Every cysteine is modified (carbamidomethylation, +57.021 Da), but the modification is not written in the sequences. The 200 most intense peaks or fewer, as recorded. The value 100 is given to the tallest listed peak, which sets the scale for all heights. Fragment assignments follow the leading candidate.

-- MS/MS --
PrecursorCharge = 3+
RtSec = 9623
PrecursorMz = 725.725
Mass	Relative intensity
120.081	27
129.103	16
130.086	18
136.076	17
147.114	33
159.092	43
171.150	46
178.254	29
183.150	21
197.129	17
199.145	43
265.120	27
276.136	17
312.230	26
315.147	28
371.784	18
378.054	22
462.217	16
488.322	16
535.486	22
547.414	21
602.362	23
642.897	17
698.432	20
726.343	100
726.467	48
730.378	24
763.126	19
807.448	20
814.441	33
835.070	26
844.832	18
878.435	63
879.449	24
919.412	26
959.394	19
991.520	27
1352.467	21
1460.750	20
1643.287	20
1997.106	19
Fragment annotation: 120.08 [imm. F], 129.10 [y1-H2O], 130.09 [y1-NH3], 147.11 [y1], 171.15 [a2], 199.15 [b2], 312.23 [b3], 698.43 [b7-H2O], 730.38 [y12++], 814.44 [y7-CH4SO], 878.44 [y7], 991.52 [y8]
Potential peptides:
1. VVLFIGSPLEEIEM[Oxidation]NELVK	0.90
Calculated mass: 2174.1545 Da | Bonds covered: 6 of 18 | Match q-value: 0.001 | Protein's organism: Caenorhabditis elegans | Order not shown by the fragments: F4-S7, P8-E11, E13-V18

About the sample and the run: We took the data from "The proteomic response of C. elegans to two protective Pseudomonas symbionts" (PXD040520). The material is from Caenorhabditis elegans. Conditions of this sample: material: whole body; genotype: wild type; treatment: Pseudomonas lurida MYb11; time: 12 h post L4 (young adult); medium: peptone-free medium plates. Digestion of the proteins employed trypsin. Run on Orbitrap Fusion Lumos, fragmented with HCD.